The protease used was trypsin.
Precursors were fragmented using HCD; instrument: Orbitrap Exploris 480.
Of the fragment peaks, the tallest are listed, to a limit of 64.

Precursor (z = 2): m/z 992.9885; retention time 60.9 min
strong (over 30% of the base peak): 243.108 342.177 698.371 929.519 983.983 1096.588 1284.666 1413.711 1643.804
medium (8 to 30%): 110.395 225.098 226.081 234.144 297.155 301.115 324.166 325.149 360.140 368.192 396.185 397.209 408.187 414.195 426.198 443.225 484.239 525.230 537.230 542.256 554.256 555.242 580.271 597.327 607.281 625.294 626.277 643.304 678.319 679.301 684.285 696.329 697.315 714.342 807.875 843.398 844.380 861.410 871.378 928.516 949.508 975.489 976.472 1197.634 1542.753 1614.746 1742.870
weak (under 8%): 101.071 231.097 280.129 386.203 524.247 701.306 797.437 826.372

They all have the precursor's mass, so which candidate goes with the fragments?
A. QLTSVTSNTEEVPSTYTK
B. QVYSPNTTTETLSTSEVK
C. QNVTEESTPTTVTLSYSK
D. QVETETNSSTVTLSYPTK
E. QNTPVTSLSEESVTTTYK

QNVTEESTPTTVTLSYSK, labeled C.

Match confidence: 99%
Marked peaks: 101.071: a1; 225.098: b2-H2O; 226.081: b2-NH3; 231.097: int(TE); 234.144: y2; 243.108: b2; 324.166: b3-H2O; 325.149: b3-NH3; 342.177: b3; 360.140: int(TEE); 397.209: y3; 426.198: b4-NH3; 443.225: b4; 484.239: y4; 554.256: b5-H2O; 555.242: b5-NH3; 597.327: y5; 684.285: b6-NH3; 698.371: y6; 701.306: b6; 797.437: y7; 871.378: b8-H2O; 983.983: p-H2O^2; 1096.588: y10; 1197.634: y11; 1284.666: y12; 1413.711: y13; 1542.753: y14; 1643.804: y15; 1742.870: y16